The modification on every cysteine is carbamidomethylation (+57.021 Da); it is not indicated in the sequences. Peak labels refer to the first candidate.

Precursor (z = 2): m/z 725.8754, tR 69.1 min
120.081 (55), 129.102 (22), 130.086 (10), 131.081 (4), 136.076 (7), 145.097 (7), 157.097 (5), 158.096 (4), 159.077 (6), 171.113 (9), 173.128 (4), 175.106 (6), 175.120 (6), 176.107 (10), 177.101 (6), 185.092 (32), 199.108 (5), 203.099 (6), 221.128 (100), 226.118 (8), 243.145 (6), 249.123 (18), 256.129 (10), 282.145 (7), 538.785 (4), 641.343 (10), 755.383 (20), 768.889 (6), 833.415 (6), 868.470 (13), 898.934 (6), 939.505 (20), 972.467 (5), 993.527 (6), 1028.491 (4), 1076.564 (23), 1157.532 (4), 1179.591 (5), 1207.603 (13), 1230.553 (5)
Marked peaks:
993.527 → y(9)
1179.591 → y(11) +DA
159.077 → b(2) +GT
129.102 → y(1)-H2O
130.086 → y(1)-NH3
131.081 → a(2)
136.076 → immonium Y
ID: GTIDAGYEIAEIAK, about even
Precursor neutral mass: 1449.736 Da

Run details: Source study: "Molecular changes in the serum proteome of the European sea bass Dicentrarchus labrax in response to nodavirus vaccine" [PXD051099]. The sample was prepared from Dicentrarchus labrax. Conditions of this sample: material: blood serum. The proteins underwent trypsin digestion. The instrument was Orbitrap Exploris 480.